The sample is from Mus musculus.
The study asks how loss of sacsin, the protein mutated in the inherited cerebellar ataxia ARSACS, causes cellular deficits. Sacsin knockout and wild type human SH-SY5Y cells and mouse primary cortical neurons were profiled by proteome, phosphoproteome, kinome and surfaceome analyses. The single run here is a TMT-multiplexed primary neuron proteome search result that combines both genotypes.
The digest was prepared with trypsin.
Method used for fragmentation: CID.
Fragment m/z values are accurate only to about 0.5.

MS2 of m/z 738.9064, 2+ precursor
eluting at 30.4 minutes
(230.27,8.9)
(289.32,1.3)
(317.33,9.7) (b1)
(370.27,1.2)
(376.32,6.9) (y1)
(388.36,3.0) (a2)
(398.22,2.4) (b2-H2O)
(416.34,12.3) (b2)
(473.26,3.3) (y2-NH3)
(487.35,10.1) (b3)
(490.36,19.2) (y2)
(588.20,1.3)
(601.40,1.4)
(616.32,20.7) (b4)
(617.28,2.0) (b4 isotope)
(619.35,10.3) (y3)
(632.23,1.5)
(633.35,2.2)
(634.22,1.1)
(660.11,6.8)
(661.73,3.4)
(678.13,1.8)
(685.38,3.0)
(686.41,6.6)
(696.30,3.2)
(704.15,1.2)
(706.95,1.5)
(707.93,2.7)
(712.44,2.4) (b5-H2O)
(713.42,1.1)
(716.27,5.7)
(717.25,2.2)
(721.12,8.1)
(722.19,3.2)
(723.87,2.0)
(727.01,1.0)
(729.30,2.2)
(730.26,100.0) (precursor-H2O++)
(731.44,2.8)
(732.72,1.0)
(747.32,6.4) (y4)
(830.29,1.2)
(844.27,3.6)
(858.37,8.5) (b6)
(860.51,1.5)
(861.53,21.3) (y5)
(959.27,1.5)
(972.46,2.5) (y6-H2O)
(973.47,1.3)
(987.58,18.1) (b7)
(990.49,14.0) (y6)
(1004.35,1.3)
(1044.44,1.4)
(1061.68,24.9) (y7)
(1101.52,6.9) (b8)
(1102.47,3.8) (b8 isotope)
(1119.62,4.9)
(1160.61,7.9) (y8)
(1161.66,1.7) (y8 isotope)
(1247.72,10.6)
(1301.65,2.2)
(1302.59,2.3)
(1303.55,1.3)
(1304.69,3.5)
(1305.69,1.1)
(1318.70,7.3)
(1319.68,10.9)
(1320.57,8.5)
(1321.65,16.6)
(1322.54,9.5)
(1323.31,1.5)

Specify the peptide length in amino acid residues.
Number of residues: 9.

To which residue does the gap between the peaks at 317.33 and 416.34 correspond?
Between the peaks lies a gap of 99.01, matching valine (V), for which the residue mass is 99.07.

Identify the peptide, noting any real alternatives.
[+229.1629]-SVAENQENK[+229.1629]
Est. probability: 99%

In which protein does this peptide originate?
Mediator of RNA polymerase II transcription subunit 17 (Med17, Q8VCD5), residues 168 to 176.

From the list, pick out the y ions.
y1, y2, y3, y4, y5, y6, y7 and y8.

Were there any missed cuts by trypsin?
The peptide contains none.